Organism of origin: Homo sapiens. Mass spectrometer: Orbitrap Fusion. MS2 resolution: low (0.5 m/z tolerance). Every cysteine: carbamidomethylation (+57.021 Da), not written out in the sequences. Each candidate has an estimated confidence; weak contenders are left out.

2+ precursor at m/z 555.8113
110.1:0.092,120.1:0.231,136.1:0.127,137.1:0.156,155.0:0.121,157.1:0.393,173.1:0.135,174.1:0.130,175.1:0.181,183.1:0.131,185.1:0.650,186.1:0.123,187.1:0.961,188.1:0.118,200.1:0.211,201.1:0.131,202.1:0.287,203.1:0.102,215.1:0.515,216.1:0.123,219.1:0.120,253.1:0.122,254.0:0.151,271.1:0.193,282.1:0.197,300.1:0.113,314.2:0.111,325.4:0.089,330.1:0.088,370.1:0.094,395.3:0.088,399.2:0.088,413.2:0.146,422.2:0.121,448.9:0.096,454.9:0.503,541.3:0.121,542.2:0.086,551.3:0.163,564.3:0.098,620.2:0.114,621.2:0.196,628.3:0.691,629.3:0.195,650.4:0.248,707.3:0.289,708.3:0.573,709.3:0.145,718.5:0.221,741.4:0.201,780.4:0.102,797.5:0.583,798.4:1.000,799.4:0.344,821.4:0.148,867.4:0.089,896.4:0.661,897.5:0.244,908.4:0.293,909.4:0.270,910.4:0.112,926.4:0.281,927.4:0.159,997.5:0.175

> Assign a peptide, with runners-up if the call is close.
LAQGISQLDR[Label:13C(6)15N(4)] [0.99]

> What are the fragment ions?
* 300.1 = y2
* 413.2 = y3
* 541.3 = y4
* 628.3 = y5
* 741.4 = y6
* 798.4 = y7
* 997.5 = y9
* 370.1 = b4
* 282.1 = y2-18
* 395.3 = y3-18
* 780.4 = y7-18
* 454.9 = y8-18^2+
* 157.1 = a2
* 185.1 = y1 or b2
* 908.4 = b9-18 or y8-18
* 926.4 = y8 or b9
* 629.3 = y5 iso1
* 799.4 = y7 iso1